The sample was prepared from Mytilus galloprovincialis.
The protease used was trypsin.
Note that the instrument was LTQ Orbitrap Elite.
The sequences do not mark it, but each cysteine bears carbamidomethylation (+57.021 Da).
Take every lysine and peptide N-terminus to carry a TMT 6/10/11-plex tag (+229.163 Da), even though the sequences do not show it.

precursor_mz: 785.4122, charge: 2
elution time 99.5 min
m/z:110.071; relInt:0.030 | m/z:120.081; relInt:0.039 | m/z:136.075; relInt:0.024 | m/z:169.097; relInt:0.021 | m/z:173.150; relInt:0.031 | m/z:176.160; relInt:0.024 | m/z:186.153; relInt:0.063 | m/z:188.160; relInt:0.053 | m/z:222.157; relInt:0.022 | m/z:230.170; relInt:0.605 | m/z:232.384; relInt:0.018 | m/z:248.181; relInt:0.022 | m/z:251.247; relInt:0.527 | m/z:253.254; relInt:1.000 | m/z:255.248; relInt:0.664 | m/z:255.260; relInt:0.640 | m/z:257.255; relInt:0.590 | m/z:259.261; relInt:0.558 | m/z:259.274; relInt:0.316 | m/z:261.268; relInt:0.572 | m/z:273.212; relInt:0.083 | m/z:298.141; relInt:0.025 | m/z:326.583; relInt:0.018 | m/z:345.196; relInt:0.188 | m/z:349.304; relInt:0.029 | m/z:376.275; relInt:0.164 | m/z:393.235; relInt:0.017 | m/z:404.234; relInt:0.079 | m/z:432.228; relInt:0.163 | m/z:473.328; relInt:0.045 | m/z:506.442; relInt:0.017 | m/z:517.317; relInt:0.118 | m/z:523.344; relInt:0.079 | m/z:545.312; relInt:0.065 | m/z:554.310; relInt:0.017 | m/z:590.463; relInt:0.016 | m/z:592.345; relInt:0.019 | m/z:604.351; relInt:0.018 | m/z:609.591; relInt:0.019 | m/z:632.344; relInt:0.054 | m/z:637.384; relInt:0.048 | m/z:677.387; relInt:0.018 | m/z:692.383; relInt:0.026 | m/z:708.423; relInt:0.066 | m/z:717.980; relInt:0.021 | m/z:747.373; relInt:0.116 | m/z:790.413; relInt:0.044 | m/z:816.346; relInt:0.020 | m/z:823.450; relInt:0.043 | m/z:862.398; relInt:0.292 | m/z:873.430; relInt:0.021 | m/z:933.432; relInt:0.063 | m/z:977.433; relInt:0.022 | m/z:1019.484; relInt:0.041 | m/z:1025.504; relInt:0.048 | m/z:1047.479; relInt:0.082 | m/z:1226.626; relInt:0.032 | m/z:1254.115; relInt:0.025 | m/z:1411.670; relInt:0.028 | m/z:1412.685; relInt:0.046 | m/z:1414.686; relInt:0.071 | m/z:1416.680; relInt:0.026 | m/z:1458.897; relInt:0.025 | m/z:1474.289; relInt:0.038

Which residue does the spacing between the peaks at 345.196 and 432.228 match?
The peaks are 87.032 apart, matching serine (S) with residue mass 87.032.

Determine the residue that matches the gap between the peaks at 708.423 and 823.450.
The peaks are 115.027 apart, matching aspartate (D) with residue mass 115.027.

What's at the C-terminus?
That is lysine (K).

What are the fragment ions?
376.28 [y(1)] | 523.34 [y(2)] | 637.38 [y(3)] | 708.42 [y(4)] | 823.45 [y(5)] | 1025.50 [y(7)] | 345.20 [b(1)] | 432.23 [b(2)] | 545.31 [b(3)] | 632.34 [b(4)] | 747.37 [b(5)] | 862.40 [b(6)] | 933.43 [b(7)] | 1047.48 [b(8)] | 404.23 [a(2)] | 517.32 [a(3)] | 604.35 [a(4)] | 1019.48 [a(8)] | 120.08 [imm F] | 230.17 [tag ion]

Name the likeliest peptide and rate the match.
  DSLSDDANFK, 99%

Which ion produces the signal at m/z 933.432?
The ion at m/z 933.432 is b(7), corresponding to the first 7 residues (DSLSDDA), charge 1+.

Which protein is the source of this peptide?
Signal recognition particle subunit SRP68 (MGAL_10B033792, A0A8B6H4W1), residues 328 to 337.